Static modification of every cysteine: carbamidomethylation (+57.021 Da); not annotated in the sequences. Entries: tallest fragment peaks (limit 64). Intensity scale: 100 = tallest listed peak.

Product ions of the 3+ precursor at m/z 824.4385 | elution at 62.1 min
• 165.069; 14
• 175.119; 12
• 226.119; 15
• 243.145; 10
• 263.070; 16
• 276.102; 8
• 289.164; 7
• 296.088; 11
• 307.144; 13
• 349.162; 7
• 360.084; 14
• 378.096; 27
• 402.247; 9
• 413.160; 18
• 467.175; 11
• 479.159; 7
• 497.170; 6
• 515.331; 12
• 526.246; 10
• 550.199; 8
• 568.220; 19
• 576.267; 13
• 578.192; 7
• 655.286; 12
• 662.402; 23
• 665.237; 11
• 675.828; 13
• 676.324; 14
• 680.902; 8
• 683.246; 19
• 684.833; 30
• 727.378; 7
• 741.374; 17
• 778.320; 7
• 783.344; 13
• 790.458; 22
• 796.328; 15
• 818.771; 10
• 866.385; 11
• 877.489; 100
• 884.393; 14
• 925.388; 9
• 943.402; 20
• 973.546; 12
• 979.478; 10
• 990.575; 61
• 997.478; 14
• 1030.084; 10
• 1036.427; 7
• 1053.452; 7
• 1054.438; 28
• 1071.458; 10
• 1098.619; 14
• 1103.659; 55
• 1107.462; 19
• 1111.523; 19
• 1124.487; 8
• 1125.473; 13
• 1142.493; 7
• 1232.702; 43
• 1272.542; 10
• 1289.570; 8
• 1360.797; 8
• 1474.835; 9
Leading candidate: M[Oxidation]QHLEQTLNKELISQFLLNR (firm, 99%)
Calculated mass: 2470.3002 Da
Explained intensity: 61%
Backbone bonds with an ion: 18 of 19
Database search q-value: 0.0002
From protein: Alpha-1-antitrypsin 1-4 (Serpina1d, Q00897)
Order not fixed by the main ion series: M1-Q2
Interpreted peaks:
• 165.069; 14 <?>
• 175.119; 12 <y1>
• 226.119; 15 <?>
• 243.145; 10 <internal NK>
• 263.070; 16 <?>
• 276.102; 8 <b2>
• 289.164; 7 <y2>
• 296.088; 11 <?>
• 307.144; 13 <?>
• 349.162; 7 <b3-CH4SO>
• 360.084; 14 <?>
• 378.096; 27 <?>
• 402.247; 9 <y3>
• 413.160; 18 <b3>
• 467.175; 11 <?>
• 479.159; 7 <?>
• 497.170; 6 <?>
• 515.331; 12 <y4>
• 526.246; 10 <b4>
• 550.199; 8 <?>
• 568.220; 19 <?>
• 576.267; 13 <?>
• 578.192; 7 <?>
• 655.286; 12 <b5>
• 662.402; 23 <y5>
• 665.237; 11 <?>
• 675.828; 13 <b11-H2O++>
• 676.324; 14 <b11-NH3++>
• 680.902; 8 <y11++>
• 683.246; 19 <?>
• 684.833; 30 <b11++>
• 727.378; 7 <?>
• 741.374; 17 <b12++>
• 778.320; 7 <?>
• 783.344; 13 <b6>
• 790.458; 22 <y6>
• 796.328; 15 <?>
• 818.771; 10 <parent-NH3+++>
• 866.385; 11 <b7-H2O>
• 877.489; 100 <y7>
• 884.393; 14 <b7>
• 925.388; 9 <?>
• 943.402; 20 <?>
• 973.546; 12 <y16++>
• 979.478; 10 <?>
• 990.575; 61 <y8>
• 997.478; 14 <b8>
• 1030.084; 10 <y17++>
• 1036.427; 7 <?>
• 1053.452; 7 <?>
• 1054.438; 28 <?>
• 1071.458; 10 <?>
• 1098.619; 14 <y18++>
• 1103.659; 55 <y9>
• 1107.462; 19 <?>
• 1111.523; 19 <b9>
• 1124.487; 8 <?>
• 1125.473; 13 <?>
• 1142.493; 7 <?>
• 1232.702; 43 <y10>
• 1272.542; 10 <?>
• 1289.570; 8 <?>
• 1360.797; 8 <y11>
• 1474.835; 9 <y12>

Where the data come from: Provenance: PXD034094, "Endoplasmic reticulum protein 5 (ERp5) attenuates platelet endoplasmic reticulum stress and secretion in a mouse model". Sample organism: Mus musculus. Washed mouse platelets stimulated with thrombin (0.5 U/ml, 5 min); releasate and pellet lysed in SDC, reduced, alkylated, trypsin-digested, StageTip cleanup; nanoLC C18 50 cm, 70 min gradient, Orbitrap DDA top-20 HCD. Enzyme used for proteolysis: trypsin. Recorded with HCD fragmentation (instrument: Q Exactive HF).